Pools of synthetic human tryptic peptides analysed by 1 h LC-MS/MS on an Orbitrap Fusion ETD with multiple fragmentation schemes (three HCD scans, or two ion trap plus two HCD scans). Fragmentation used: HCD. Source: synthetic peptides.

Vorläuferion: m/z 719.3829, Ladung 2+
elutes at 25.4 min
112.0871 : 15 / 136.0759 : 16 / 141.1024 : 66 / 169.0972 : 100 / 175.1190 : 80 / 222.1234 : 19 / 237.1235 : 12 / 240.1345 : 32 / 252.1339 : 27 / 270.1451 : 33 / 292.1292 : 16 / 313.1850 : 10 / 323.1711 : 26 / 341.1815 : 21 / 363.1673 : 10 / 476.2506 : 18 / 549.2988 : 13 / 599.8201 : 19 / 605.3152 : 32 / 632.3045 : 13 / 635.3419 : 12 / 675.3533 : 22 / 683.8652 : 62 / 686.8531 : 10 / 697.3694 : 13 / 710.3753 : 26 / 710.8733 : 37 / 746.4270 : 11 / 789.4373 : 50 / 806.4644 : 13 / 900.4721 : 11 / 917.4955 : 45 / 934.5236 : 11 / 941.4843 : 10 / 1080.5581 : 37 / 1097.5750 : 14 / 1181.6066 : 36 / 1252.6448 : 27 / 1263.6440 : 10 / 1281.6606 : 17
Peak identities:
- R-NH3 immonium, 112.09
- Y immonium, 136.08
- a2, 141.10
- b2, 169.10
- y1, 175.12
- b3-H2O, 222.12
- b3, 240.13
- internal-PAT-H2O, 252.13
- internal-PAT, 270.15
- internal-YQ, 292.13
- a4, 313.19
- b4-H2O, 323.17
- b4, 341.18
- internal-YQA, 363.17
- internal-YQAL, 476.25
- y8^2, 549.30
- y9^2, 599.82
- y4-NH3, 605.32
- b6, 632.30
- y10^2, 635.34
- y11-NH3^2, 675.35
- y11^2, 683.87
- parent-H2O^2, 710.38
- parent-NH3^2, 710.87
- y6-NH3, 789.44
- y6, 806.46
- y7-NH3, 917.50
- y7, 934.52
- y8-NH3, 1080.56
- y9-NH3, 1181.61
- y10-NH3, 1252.64
- b11, 1263.64
Candidates, best first: {"APATYQALYQRR": 0.99}
PTMs: none; Calculated mass: 1436.7524 Da; Intensity explained: 91%; Cleavages seen: 7 of 11